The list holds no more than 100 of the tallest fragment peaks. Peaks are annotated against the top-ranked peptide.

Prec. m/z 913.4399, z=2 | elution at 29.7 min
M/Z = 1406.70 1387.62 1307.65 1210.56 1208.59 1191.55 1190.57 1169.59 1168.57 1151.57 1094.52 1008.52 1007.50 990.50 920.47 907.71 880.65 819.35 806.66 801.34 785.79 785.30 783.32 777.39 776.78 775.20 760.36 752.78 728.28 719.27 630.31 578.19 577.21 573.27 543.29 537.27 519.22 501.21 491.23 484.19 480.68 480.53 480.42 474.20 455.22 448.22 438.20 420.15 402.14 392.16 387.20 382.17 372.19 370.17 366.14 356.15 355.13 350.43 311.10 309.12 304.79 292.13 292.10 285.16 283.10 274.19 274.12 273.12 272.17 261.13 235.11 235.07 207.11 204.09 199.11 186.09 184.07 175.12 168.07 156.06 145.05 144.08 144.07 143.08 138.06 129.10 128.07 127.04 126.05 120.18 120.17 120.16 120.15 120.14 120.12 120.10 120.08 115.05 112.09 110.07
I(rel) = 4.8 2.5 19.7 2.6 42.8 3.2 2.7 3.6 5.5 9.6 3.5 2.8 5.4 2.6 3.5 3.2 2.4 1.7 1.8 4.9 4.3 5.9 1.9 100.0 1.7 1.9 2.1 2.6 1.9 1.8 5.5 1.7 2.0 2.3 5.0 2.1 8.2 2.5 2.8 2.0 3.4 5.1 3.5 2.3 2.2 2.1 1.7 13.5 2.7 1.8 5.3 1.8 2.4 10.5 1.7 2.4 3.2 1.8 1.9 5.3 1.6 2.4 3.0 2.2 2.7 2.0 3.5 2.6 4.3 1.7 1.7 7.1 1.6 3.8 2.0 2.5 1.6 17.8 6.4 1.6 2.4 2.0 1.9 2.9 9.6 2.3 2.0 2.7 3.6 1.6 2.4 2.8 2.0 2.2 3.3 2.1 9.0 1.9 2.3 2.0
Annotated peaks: 175.12 [y_1] | 274.19 [y_2] | 920.47 [y_10] | 1007.50 [y_11] | 1151.57 [y_13] | 1208.59 [y_14] | 1307.65 [y_15] | 1406.70 [y_16] | 235.07 [b_2] | 292.10 [b_3] | 420.15 [b_4] | 519.22 [b_5] | 819.35 [b_9] | 990.50 [y_11-NH3] | 1190.57 [y_14-H2O] | 1191.55 [y_14-NH3] | 356.15 [b_4-CH4SO] | 402.14 [b_4-H2O] | 455.22 [b_5-CH4SO] | 501.21 [b_5-H2O] | 392.16 [a_4] | 491.23 [a_5] | 273.12 [int(SGQ)] | 285.16 [int(GQV)] | 372.19 [int(SGQV)] | 112.09 [imm R-NH3]
Putative IDs:
* M[+15.9949]SGQVVGGSSGTASTAGTVR 99%
Mods: oxidation on M1 | Molecular formula: C71H124N24O30S | Backbone bonds with an ion: 10 of 19 | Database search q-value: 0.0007 | Residues whose order the peaks leave open: M1-S2, G8-S9, G11-T18

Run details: Sample from Drosophila melanogaster. Digestion enzyme: trypsin. Fragment spectra were generated by HCD and measured on Q Exactive.